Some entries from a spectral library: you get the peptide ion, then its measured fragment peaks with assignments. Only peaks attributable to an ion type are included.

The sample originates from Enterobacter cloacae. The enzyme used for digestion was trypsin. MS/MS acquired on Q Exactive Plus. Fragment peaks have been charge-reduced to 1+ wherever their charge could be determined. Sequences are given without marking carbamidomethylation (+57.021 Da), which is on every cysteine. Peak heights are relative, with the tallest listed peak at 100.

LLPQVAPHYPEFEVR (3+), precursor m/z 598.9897
136.076 16 Imm-Y
158.092 1 y1-NH3
175.119 6 y1
198.124 4 int(PQ-CO)
199.108 1 int(PE-CO)
199.181 25 a2
200.140 2 int(QV-CO)
207.124 1 int(PH-CO)
226.119 23 int(PQ)
227.103 2 int(PE)
227.176 6 b2
228.135 1 int(QV)
235.120 9 int(PH)
274.188 12 y2
299.172 1 int(QVA)
301.130 2 int(HY)
306.158 1 int(APH)
325.187 13 int(PQV)
396.225 11 int(PQVA)
398.186 2 int(PHY)
469.225 1 int(APHY)
493.278 9 int(PQVAP)
550.301 8 y4
630.337 44 int(PQVAPH)
679.339 7 y5
776.395 100 y6
939.460 24 y7
1076.521 13 y8
1173.570 59 y9
1244.610 5 y10
1343.679 15 y11
1454.707 17 y12-NH3
1471.741 4 y12
1568.789 40 y13
Confidence: 99%

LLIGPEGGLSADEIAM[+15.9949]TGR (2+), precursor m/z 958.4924
155.081 7 int(GP)
175.119 17 y1
199.108 5 int(PE-CO)
199.181 22 a2
227.102 6 int(PE)
227.176 43 b2
284.124 17 int(GPE)
284.197 4 int(LIG)
333.189 6 y3
341.147 6 int(GPEG)
397.210 6 int(IGPE)
454.232 7 int(PEGGL)
480.226 5 y4
551.263 15 y5
664.349 8 y6
737.421 5 b8
751.360 6 y15-H2O 2+
793.394 14 y7
836.908 5 y17-NH3 2+
844.418 4 y8-CH4SO
908.415 20 y8
915.457 5 y9-CH4SO
979.449 15 y9
1002.489 29 y10-CH4SO
1066.485 72 y10
1172.587 10 y12-CH4SO
1179.577 17 y11
1229.616 18 y13-CH4SO
1236.589 24 y12
1293.608 43 y13
1422.646 12 y14
1455.709 14 y15-CH4SO
1512.728 23 y16-CH4SO
1519.710 90 y15
1558.729 7 y16-H2O
1576.725 100 y16
1689.817 35 y17
Confidence: 99%